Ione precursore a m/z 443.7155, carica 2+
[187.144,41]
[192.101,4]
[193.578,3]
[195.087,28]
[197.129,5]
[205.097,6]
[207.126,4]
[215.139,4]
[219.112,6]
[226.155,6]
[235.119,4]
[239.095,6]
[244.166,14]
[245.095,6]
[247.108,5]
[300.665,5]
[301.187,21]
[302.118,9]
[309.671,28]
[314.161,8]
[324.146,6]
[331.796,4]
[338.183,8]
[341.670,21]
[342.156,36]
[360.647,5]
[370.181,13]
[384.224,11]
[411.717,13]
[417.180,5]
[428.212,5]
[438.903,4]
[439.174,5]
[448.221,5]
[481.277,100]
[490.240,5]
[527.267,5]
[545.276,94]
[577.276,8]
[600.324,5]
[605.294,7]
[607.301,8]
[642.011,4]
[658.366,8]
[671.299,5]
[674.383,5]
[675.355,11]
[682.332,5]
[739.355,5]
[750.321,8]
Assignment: FGHPM(ox)GPK
How sure: secure, 99%
PTMs: oxidation on M5 | Formula: C40H59N11O10S | Calculated monoisotopic mass: 885.4167 Da | Precursor mass error: -0.3 ppm | Matched intensity: 67% | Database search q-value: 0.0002 | Protein's organism: Chlorobaculum tepidum
Assignments:
205.097  b2
226.155  y2-18
244.166  y2
301.187  y3
302.118  int. PM(ox)G
309.671  y6-64^2
314.161  a3
324.146  b3-18
338.183  y7-64^2
341.670  y6^2
342.156  b3
370.181  y7^2
384.224  y4-64
411.717  precursor-64^2
439.174  int. GHPM(ox)
448.221  y4
481.277  y5-64
545.276  y5
675.355  y7-64
682.332  y6
739.355  y7

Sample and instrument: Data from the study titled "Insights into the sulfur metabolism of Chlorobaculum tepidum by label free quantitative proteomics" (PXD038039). The sample was obtained from Chlorobaculum tepidum TLS. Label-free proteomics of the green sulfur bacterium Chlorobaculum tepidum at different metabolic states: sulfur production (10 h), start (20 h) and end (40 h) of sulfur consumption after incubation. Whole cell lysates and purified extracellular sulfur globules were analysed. Sample details: material: whole cell lysate; time: 40 hours post incubation. enzyme=trypsin. Fragmentation technique: HCD.